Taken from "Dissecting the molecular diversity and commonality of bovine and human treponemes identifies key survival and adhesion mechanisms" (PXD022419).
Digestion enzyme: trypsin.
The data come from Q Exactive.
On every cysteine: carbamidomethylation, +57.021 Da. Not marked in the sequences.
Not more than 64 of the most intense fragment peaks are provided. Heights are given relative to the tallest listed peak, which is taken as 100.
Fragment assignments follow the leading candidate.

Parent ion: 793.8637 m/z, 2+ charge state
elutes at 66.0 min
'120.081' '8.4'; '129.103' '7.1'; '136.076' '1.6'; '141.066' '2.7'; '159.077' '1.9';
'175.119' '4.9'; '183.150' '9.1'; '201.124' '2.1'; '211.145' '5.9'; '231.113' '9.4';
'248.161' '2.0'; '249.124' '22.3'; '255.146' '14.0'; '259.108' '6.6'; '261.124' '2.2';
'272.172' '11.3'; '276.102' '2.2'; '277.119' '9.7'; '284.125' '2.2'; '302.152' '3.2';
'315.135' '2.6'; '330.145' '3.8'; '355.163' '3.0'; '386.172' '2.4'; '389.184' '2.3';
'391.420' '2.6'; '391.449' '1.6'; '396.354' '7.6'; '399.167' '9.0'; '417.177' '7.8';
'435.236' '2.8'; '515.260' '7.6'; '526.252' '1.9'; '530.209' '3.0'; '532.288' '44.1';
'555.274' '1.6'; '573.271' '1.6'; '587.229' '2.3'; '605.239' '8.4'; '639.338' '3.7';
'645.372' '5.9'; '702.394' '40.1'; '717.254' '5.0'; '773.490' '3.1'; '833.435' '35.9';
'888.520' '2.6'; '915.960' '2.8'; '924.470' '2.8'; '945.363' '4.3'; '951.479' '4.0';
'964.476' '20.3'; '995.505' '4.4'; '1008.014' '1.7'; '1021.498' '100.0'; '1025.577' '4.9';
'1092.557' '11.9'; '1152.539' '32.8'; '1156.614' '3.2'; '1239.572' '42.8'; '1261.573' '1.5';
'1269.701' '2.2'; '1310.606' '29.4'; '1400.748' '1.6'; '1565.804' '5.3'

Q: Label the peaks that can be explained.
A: {"y1 +R": 175.12, "y2 +P": 272.17, "y3 +Y": 435.24, "y4 +P": 532.29, "y5 +L": 645.37, "y6 +G": 702.39, "y7 +M": 833.44, "y8 +M": 964.48, "y9 +G": 1021.50, "y10 +M": 1152.54, "y11 +S": 1239.57, "y12 +A": 1310.61, "b2 +EF": 277.12, "y2-NH3": 255.15, "y4-NH3": 515.26, "b2-H2O": 259.11, "b3-H2O": 330.15, "b4-H2O": 417.18, "b6-H2O": 605.24, "a2": 249.12, "internal AS-H2O": 141.07, "internal AS": 159.08, "internal LP-CO": 183.15, "internal LP": 211.15, "internal PY": 261.12, "internal SMG": 276.10, "internal MGL": 302.15, "imm(F)": 120.08, "imm(Y)": 136.08}

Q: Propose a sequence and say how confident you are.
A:
1. EFASMGMMGLPYPR - very high, 99%
Probable second peptide in the scan: GVPILADESVMLMHDAVTGGLKK (3+, m/z 794.43): y8 773.49, y9 888.52, y10 1025.58, y11 1156.61, y12 1269.70, y13 1400.75